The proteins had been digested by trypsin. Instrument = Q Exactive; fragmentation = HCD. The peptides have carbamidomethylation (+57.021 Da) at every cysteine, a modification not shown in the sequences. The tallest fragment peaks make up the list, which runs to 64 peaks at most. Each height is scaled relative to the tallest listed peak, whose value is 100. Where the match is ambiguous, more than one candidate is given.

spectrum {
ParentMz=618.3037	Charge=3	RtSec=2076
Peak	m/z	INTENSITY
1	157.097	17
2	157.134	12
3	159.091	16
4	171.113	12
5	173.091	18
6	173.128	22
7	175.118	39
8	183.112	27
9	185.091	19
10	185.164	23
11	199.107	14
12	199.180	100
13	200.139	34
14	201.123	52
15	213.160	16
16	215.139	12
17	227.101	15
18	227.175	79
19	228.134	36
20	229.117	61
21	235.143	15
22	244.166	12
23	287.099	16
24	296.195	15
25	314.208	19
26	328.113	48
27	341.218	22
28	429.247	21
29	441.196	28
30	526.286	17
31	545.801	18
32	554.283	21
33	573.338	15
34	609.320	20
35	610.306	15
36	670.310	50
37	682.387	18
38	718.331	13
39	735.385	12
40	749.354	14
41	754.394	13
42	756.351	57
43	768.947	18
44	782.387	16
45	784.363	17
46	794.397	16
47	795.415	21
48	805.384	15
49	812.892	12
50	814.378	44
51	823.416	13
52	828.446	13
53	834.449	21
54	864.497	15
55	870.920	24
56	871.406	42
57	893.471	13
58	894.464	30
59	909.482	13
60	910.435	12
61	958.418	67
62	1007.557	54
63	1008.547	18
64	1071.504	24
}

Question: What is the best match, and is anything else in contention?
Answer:
- LDLPDDLLSSNPSDHSK - 99%

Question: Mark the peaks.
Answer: 201.123 a2; 229.117 b2; 314.208 a3; 328.113 internal-PDD; 441.196 internal-DLPD; 526.286 a5; 554.283 b5; 670.310 y6; 754.394 a7; 756.351 y14++; 782.387 b7; 784.363 y7; 812.892 y15++; 958.418 y9; 1071.504 y10

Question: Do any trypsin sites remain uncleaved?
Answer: No missed sites.